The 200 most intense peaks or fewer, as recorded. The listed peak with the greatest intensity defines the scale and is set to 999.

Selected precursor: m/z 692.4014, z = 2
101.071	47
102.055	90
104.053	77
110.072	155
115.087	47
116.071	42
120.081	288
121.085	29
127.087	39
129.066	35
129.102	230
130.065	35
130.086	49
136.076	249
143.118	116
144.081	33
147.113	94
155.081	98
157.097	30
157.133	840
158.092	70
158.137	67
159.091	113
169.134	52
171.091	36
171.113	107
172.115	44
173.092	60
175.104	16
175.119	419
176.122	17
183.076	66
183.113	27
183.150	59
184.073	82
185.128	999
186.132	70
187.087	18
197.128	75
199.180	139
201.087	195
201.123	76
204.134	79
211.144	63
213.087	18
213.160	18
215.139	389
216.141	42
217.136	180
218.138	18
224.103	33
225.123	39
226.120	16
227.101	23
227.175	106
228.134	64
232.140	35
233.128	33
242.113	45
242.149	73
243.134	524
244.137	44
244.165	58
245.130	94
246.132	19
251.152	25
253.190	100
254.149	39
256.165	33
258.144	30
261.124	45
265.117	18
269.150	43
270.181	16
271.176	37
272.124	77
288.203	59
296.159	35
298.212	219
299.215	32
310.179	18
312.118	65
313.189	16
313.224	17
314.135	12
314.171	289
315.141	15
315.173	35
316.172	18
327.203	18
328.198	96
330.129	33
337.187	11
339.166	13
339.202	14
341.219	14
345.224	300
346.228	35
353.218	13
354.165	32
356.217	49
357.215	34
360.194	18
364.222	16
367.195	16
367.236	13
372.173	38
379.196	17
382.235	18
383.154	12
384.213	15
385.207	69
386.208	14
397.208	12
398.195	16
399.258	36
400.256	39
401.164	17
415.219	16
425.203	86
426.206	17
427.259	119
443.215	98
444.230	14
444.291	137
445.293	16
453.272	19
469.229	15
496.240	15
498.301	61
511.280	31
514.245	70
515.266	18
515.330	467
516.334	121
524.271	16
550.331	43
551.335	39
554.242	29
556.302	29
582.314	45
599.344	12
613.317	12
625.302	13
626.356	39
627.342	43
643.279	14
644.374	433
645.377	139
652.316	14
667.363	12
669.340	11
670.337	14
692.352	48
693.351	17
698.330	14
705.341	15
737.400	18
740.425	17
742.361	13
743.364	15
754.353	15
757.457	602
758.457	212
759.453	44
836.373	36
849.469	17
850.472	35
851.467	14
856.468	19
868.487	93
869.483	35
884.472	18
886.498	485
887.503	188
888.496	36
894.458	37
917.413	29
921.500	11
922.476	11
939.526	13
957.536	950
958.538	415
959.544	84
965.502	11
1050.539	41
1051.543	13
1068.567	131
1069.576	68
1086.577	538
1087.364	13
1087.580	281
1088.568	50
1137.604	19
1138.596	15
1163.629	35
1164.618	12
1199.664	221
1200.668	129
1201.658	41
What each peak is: 185.128 [b2]; 957.536 [y9]; 157.133 [a2]; 757.457 [y7]; 1086.577 [y10]; 243.134 [int. LE]; 886.498 [y8]; 515.330 [y5]; 644.374 [y6]; 175.119 [y1]; 958.538 [y9 iso1]; 215.139 [int. LE-CO]; 345.224 [y3]; 314.171 [int. LEA]; 1087.580 [y10 iso1]; 129.102 [int. VG-CO]; 1199.664 [y11]; 298.212 [b3]; 758.457 [y7 iso1]; 201.087 [int. EA]; 887.503 [y8 iso1]; 199.180 [int. LL-CO]; 645.377 [y6 iso1]; 444.291 [y4]; 1068.567 [y10-H2O]; 1200.668 [y11 iso1]; 516.334 [y5 iso1]; 427.259 [b4]; 143.118 [int. AV-CO]; 171.113 [int. AV]; 227.175 [int. LL]; 443.215 [int. LEAE]; 328.198 [y3-NH3]; 868.487 [y8-H2O]; 102.055 [imm. E]; 959.544 [y9 iso2]; 158.092 [y1-NH3]; 186.132 [b2 iso1]; 1069.576 [y10-H2O iso1]; 158.137 [a2 iso1]; 183.076 [int. EA-H2O]; 312.118 [int. EAE-H2O]; 228.134 [int. AVG]; 173.092 [int. EA-CO]; 288.203 [y2]; 356.217 [int. LLE]; 244.137 [int. LE iso1]; 627.342 [b6]; 216.141 [int. LE-CO iso1]; 225.123 [int. LE-H2O]; 626.356 [y6-H2O]; 271.176 [y2-NH3]; 399.258 [a4]; 346.228 [y3 iso1]; 296.159 [int. LEA-H2O]; 869.483 [y8-H2O iso1]; 315.173 [int. LEA iso1]; 330.129 [int. EAE]; 299.215 [b3 iso1]; 157.097 [int. VG]; 740.425 [b7]; 176.122 [y1 iso1]; 270.181 [int. VGI]; 445.293 [y4 iso1]; 341.219 [int. AVGI]; 939.526 [y9-H2O]; 599.344 [a6]
Best hit: ALLEAELEAVGIR
Probability correct: 90%
Competing matches: none close
Calculated mass: 1382.7769 Da; Precursor mass error: +8.2 ppm

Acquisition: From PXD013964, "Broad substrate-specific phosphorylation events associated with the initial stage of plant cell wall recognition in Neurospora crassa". Material from Neurospora crassa was analysed. Conditions of this sample: strain: FGSC 2489; genotype: wild type; medium: Vogel's salts, pre-grown on 2% sucrose; treatment: glucomannodextrins; dose: 2 mM; time: 2 minute. Proteolysis was carried out with trypsin. The peptides were measured on Q Exactive.